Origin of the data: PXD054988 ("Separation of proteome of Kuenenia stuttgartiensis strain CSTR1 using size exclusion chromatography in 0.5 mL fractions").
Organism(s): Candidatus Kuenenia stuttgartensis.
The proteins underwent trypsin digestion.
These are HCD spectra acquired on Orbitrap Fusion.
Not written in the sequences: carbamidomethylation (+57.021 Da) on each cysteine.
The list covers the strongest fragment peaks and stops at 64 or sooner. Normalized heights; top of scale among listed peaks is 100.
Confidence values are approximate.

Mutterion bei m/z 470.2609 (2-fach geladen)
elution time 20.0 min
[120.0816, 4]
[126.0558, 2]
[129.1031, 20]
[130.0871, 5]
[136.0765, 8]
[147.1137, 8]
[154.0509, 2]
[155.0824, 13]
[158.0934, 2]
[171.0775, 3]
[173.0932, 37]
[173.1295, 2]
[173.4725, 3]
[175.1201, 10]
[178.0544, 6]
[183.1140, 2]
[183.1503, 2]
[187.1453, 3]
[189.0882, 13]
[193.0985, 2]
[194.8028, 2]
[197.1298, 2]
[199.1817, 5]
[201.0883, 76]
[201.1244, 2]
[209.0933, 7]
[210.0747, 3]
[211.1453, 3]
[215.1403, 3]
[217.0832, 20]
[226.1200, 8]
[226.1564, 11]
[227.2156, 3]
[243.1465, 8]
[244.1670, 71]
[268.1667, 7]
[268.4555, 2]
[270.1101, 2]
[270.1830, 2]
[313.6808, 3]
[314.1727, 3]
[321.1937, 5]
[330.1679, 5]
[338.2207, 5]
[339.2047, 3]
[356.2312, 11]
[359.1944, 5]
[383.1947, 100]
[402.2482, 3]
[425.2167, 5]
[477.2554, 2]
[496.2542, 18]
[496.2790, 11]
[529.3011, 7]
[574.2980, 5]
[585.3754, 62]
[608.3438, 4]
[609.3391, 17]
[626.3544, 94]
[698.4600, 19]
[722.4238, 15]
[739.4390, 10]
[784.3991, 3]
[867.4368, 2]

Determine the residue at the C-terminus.
Lysine, symbol K.

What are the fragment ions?
mz,ion
147.1137,y1 +K
244.1670,y2 +P
359.1944,y3 +D
529.3011,y5 +GI
626.3544,y6 +P
313.6808,y6++
739.4390,y7 +I
201.0883,b2 +AE
314.1727,b3 +I
129.1031,y1-H2O
130.0871,y1-NH3
226.1564,y2-H2O
608.3438,y6-H2O
173.0932,a2
155.0824,PG internal
183.1503,IP-CO internal
211.1453,IP internal
268.1667,IPG internal
383.1947,PGID internal

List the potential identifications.
AEIPGIDPK (very strong, 99%)

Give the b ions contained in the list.
b2 and b3.

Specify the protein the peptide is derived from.
Strongly similar to small heat shock protein (hsp_4, A0A2C9CKA3, Kuenenia stuttgartiensis), residues 58 to 66 (shared; other genes: 1).

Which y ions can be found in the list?
y1, y2, y3, y5, y6 and y7.